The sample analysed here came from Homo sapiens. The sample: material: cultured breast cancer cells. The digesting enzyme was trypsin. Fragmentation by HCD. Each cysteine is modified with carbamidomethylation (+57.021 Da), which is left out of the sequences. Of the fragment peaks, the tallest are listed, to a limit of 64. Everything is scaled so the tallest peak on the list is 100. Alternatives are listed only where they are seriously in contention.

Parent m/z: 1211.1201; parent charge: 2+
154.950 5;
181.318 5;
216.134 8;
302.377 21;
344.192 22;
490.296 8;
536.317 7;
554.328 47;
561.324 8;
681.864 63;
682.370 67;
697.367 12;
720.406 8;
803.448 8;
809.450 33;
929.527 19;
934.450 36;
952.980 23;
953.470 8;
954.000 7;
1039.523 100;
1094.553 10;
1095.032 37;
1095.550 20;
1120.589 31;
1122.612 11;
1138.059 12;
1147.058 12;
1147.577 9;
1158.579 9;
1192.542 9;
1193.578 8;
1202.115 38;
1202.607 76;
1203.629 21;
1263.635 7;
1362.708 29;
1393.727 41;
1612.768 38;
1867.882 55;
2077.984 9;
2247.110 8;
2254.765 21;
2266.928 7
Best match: SKQPLPSAPENNPEEELASKQK, strong
Mods: none
Elemental formula: C103H169N29O38
Precursor error: +3.0 ppm
Cleavages seen: 9 of 21
Precursor neutral mass: 2420.226 Da
Residues the ladder does not order: S1-K2, P4-L5, P6-A8, P9-N12, P13-E15, E16-L17, S19-Q21
Fragment assignments:
1039.523	y19++
1202.607	parent-NH3++
1867.882	y17
554.328	b5
1612.768	y14
1202.115	parent-H2O++
1095.032	y20-NH3++
934.450	y17++
809.450	b8
344.192	b3
1138.059	b21++
1094.553	y20-H2O++
1158.579	y10
720.406	b7-H2O
803.448	y7
490.296	y4
561.324	y5
216.134	b2
1263.635	b12
536.317	b5-H2O